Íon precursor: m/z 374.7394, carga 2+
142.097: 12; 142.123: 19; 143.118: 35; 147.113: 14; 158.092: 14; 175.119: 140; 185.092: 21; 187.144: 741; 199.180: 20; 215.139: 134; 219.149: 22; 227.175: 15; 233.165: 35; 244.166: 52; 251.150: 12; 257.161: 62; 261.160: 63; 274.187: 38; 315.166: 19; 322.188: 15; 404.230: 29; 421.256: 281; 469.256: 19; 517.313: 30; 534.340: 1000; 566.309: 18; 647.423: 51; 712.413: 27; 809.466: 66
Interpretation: HIIGLVP (likely)
Fragment annotation:
215.139  y2
251.150  b2
421.256  b4
534.340  b5
199.180  internal II-CO
227.175  internal II

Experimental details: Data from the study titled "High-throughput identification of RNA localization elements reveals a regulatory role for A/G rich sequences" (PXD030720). The biological material was derived from Mus musculus. Recorded for this sample: material: RNA pull-down eluate from differentiated neuronal cell lysate; extract: desthiobiotinylated RNA affinity purification. The enzyme used for digestion was trypsin. Acquisition instrument: Q Exactive HF. Where isotope peaks gave a fragment's charge, it was converted to its singly charged m/z.